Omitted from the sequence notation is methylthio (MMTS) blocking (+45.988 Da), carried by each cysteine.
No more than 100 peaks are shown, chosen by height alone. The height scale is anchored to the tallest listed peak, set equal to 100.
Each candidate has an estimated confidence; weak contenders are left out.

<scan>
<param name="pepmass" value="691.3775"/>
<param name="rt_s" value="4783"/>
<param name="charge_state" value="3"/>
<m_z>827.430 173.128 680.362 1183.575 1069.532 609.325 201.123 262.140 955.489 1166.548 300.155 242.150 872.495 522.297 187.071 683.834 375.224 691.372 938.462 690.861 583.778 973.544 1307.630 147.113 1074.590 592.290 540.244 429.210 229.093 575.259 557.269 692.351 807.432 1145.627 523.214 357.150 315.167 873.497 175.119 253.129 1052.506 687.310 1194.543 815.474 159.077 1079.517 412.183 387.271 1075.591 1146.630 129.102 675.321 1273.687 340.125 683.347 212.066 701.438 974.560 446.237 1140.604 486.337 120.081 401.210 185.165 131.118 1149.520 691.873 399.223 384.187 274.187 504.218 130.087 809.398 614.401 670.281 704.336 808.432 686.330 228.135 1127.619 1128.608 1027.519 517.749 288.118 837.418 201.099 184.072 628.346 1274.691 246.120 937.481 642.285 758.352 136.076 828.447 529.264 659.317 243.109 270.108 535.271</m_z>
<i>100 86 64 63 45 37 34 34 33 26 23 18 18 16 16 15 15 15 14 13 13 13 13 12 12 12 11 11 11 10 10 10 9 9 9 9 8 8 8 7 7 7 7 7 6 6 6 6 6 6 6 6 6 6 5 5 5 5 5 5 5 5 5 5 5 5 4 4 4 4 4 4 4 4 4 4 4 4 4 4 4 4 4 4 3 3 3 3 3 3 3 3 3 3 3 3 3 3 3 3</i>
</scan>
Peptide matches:
- GELVASEIQATTGNSQVLVR: 0.90
Modified residues: none; Calculated monoisotopic mass: 2071.0909 Da; Mass error: +9.5 ppm; Bonds covered: 15 of 19; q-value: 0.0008; Observed mass: 2071.111 Da
Interpreted peaks: y1+ +R (175.119) | y2+ +V (274.187) | y3+ +L (387.271) | y4+ +V (486.337) | y5+ +Q (614.401) | y7+ +NS (815.474) | y8+ +G (872.495) | y9+ +T (973.544) | y10+ +T (1074.590) | y11+ +A (1145.627) | y12+ +Q (1273.687) | b2+ +GE (187.071) | b3+ +L (300.155) | b4+ +V (399.223) | b7+ +ASE (686.330) | y11-H2O+ (1127.619) | y11-NH3+ (1128.608) | y12-H2O++ (628.346) | y16-H2O++ (828.447) | b12-NH3+ (1183.575) | a2+ (159.077) | precursor+++ (691.372) | ASE-H2O internal (270.108) | ASE internal (288.118) | y8+ M+1 (873.497) | y10+ M+1 (1075.591) | y11+ M+1 (1146.630) | y12+ M+1 (1274.691)
Likely co-fragmented peptide: SLNNQFASFIDK/2 at m/z 692.35, with y1+ (147.113) | b2+ (201.123) | y2+ (262.140) | b3+ (315.167) | y3+ (375.224) | b4+ (429.210) | b5+ (557.269) | y5+ (609.325) | y6+ (680.362) | b6+ (704.336) | y7+ (827.430) | y8+ (955.489) | y9+ (1069.532)

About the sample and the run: Sample: Rattus norvegicus. Sample details: strain: BXH6 recombinant inbred; material: liver; genotype: wild type. Enzyme: trypsin. The mass spectrometer used was Orbitrap Exploris 480, with HCD as the fragmentation method.